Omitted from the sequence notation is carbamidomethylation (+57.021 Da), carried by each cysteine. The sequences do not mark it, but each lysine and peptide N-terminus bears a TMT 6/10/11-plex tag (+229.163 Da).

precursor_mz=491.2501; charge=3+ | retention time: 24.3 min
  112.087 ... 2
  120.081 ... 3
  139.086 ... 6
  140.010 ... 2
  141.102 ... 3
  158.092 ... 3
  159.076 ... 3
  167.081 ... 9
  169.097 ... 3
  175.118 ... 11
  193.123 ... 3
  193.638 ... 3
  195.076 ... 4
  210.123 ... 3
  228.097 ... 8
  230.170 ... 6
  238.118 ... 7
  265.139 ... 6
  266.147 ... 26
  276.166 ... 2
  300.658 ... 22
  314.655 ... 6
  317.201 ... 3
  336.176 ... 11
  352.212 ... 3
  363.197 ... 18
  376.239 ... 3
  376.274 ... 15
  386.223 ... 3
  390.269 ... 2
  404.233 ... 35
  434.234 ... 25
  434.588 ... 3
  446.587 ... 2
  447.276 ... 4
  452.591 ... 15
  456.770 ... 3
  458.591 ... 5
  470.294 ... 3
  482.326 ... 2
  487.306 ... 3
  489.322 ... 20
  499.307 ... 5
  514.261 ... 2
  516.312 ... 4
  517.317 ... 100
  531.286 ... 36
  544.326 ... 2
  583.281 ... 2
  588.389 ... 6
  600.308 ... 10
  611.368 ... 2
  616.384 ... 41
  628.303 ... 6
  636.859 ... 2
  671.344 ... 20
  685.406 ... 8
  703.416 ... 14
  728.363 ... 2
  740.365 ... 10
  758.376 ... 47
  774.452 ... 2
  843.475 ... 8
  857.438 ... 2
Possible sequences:
#1 SSLVSAS[+79.9663]PASTR, probability 0.99
Calculated monoisotopic mass: 1470.7282 Da; Mass error: +0.2 ppm; Intensity explained: 78%; Bonds covered: 11 of 11; Measured neutral mass: 1470.728 Da
What each peak is: 517.317 -> b3, 758.376 -> y8-H3PO4, 616.384 -> b4, 531.286 -> y5, 404.233 -> b2, 266.147 -> y5(2+), 434.234 -> y4, 300.658 -> y6-H3PO4(2+), 671.344 -> y7-H3PO4, 489.322 -> a3, 363.197 -> y3, 703.416 -> b5, 336.176 -> y7-H3PO4(2+), 175.118 -> y1, 600.308 -> y6-H3PO4, 843.475 -> b7-H3PO4, 685.406 -> b5-H2O, 230.170 -> tag ion, 588.389 -> a4, 458.591 -> parent-H3PO4(3+), 499.307 -> b3-H2O, 317.201 -> b1, 169.097 -> int PA, 159.076 -> int SA, 158.092 -> y1-NH3, 386.223 -> b2-H2O, 141.102 -> int PA-CO, 376.239 -> a2, 112.087 -> immonium R-NH3, 857.438 -> y9-H3PO4, 514.261 -> y5-NH3, 276.166 -> y2, 774.452 -> b6

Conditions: Taxonomy: Danio rerio. Digest: trypsin. Measured on Q Exactive Plus (HCD).